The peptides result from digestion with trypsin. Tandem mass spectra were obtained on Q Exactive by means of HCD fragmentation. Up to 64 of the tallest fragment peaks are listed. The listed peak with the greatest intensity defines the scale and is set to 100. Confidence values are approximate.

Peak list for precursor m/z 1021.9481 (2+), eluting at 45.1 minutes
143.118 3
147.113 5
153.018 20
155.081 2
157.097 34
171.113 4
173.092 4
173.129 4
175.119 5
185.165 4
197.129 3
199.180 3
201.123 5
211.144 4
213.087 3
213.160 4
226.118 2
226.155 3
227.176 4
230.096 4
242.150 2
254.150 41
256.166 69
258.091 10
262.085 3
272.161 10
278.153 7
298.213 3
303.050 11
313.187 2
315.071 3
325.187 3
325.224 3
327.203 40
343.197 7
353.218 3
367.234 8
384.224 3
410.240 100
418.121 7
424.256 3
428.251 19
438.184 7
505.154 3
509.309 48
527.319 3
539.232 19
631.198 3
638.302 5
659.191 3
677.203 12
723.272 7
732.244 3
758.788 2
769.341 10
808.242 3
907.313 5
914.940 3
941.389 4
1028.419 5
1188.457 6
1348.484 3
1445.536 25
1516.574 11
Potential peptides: {"[Carbamyl]-IVATVAPC[Carbamidomethyl]C[Carbamidomethyl]SGDMVTC[Carbamidomethyl]MK": "90%"}
Monoisotopic mass: 2041.8763 Da
Error: +2.6 ppm
Share of listed intensity explained: 82%
Cleavages seen: 16 of 17
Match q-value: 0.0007
Precursor neutral mass: 2041.882 Da
Order taken from the database: G11-D12
Interpreted peaks: 147.113 is y1 +K, 278.153 is y2 +M, 438.184 is y3 +C[Carbamidomethyl], 539.232 is y4 +T, 638.302 is y5 +V, 769.341 is y6 +M, 941.389 is y8 +GD, 1028.419 is y9 +S, 1188.457 is y10 +C[Carbamidomethyl], 1348.484 is y11 +C[Carbamidomethyl], 1445.536 is y12 +P, 723.272 is y12++, 1516.574 is y13 +A, 758.788 is y13++, 157.097 is b1 +[Carbamyl]-I, 256.166 is b2 +V, 327.203 is b3 +A, 428.251 is b4 +T, 527.319 is b5 +V, 410.240 is b4-H2O, 509.309 is b5-H2O, 143.118 is int(VA-CO), 155.081 is int(AT-H2O), 171.113 is int(VA), 173.092 is int(AT), 173.129 is int(TV-CO), 201.123 is int(TV), 230.096 is int(PC[Carbamidomethyl]-CO), 254.150 is int(VAT-H2O), 258.091 is int(PC[Carbamidomethyl]), 262.085 is int(TC[Carbamidomethyl]), 272.161 is int(VAT), 343.197 is int(ATVA), 418.121 is int(PC[Carbamidomethyl]C[Carbamidomethyl]), 505.154 is int(PC[Carbamidomethyl]C[Carbamidomethyl]S), 677.203 is int(PC[Carbamidomethyl]C[Carbamidomethyl]SGD)